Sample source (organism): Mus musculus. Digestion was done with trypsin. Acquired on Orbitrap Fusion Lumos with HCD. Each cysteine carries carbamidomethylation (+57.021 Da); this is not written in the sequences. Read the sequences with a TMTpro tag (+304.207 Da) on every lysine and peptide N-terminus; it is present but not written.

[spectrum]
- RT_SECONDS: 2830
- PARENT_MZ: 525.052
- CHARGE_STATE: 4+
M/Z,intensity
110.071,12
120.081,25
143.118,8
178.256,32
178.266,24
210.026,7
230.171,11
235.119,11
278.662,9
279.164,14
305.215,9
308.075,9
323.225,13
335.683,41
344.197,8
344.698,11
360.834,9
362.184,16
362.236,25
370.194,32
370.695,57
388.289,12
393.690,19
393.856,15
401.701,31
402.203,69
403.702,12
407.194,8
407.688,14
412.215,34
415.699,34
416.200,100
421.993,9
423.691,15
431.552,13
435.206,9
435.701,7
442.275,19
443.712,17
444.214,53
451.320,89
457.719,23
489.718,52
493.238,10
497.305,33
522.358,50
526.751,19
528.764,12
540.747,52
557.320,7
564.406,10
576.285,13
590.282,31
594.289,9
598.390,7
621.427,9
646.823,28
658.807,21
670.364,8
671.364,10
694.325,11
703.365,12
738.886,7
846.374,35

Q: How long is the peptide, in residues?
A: Length: 13 residues.

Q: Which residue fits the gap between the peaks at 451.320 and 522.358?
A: With a residue mass of 71.037, alanine (A) matches the gap of 71.038.

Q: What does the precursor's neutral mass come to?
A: 2096.179 Da, found by subtracting 1.00728 from the m/z and multiplying the difference by 4.

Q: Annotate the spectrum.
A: {"y1 +K": 451.320, "y2 +A": 522.358, "y3 +V": 621.427, "b2 +CE": 594.289, "b4 +HD": 846.374, "b4^2": 423.691, "b6^2 +PH": 540.747, "b6^3": 360.834, "b7^2 +V": 590.282, "b7^3": 393.856, "b8^2 +L": 646.823, "b8^3": 431.552, "b9^2 +L": 703.365, "b10^2 +A": 738.886, "immonium H": 110.071, "cleaved tag": 305.215}

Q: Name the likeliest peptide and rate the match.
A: {"CEHDPHVLLAVAK": "99%"}

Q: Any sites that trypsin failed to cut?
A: None present.

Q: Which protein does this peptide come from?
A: Pre-mRNA-processing factor 6 (Prpf6, Q91YR7), residues 837 to 849.

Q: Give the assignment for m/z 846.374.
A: m/z 846.374 is identified as b4, representing the first 4 residues (CEHD), charge 1+.

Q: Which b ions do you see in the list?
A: b2, b4, b6, b7, b8, b9 and b10.